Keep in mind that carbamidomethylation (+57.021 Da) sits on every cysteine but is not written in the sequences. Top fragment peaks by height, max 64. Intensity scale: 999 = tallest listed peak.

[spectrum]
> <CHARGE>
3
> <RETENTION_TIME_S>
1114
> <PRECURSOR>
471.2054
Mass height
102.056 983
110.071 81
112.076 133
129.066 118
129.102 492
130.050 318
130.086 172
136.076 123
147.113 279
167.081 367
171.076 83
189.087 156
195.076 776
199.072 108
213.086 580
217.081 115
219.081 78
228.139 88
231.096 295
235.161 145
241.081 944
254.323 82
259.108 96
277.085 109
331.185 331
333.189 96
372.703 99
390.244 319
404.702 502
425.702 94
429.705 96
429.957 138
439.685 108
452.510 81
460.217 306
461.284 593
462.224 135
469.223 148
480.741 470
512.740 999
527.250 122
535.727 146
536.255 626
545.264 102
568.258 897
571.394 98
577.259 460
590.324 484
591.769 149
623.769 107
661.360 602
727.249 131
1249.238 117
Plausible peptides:
  EEESEM[Oxidation]AEASRK (prob. 99%)
Calculated mass: 1410.5933 Da; Share of listed intensity explained: 66%
Assigned peaks: 102.056 a1, 129.102 y1-H2O, 130.086 y1-NH3, 147.113 y1, 189.087 internal-ES-CO, 199.072 internal-ES-H2O, 217.081 internal-ES, 219.081 internal-M[Oxidation]A, 231.096 a2, 241.081 b2-H2O, 277.085 internal-EM[Oxidation], 331.185 y6++, 372.703 y7-CH4SO++, 390.244 y3, 404.702 y7++, 460.217 y8-H2O++, 461.284 y4, 469.223 y8++, 480.741 y9-CH4SO++, 512.740 y9++, 545.264 y10-CH4SO++, 568.258 y10-H2O++, 577.259 y10++, 590.324 y5, 661.360 y6

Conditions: The biological source of the sample is Homo sapiens. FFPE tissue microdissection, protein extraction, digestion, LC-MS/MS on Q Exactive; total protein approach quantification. Sample conditions: material: colorectal tissue, microdissected cells (FFPE); clinical group: adenoma. Digestion protease: trypsin. Acquired with HCD fragmentation.